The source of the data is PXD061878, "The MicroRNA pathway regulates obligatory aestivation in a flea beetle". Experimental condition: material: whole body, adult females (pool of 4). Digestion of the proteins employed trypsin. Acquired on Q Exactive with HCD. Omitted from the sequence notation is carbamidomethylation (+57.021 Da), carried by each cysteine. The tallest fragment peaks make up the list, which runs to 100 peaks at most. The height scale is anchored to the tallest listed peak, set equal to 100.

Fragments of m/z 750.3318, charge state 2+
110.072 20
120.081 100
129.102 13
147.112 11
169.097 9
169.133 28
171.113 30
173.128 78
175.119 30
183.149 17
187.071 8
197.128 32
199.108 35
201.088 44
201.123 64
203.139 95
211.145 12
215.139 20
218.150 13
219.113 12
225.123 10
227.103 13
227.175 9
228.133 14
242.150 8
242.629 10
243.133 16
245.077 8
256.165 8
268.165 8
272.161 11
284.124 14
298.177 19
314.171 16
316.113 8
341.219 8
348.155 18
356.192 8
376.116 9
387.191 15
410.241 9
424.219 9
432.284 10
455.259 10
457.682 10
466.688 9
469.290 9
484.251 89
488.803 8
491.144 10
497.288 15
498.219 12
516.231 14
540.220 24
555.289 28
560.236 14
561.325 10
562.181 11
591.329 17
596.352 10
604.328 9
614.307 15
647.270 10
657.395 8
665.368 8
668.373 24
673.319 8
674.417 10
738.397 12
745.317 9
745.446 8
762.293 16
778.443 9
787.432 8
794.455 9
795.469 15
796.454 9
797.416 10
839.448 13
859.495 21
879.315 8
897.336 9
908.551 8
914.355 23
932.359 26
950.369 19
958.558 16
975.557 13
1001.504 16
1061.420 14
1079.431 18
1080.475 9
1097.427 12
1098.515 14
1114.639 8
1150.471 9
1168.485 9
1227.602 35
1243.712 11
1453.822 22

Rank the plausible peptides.
SLADEMDSTFAELA
Probability: 99%
Close rivals: none

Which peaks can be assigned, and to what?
{"imm(F)": 120.081, "y2": 203.139, "a2": 173.128, "b2": 201.123, "b9-H2O": 932.359, "b9": 950.369, "b10-H2O": 1079.431, "internal-FAE": 348.155, "y3-H2O": 314.171, "b7": 762.293, "b4": 387.191, "b5": 516.231, "b10": 1097.427, "b5-H2O": 498.219, "b3": 272.161, "internal-DEMD": 491.144, "b6": 647.270, "b11-H2O": 1150.471, "b11": 1168.485, "internal-DEM": 376.116, "internal-ADE": 316.113}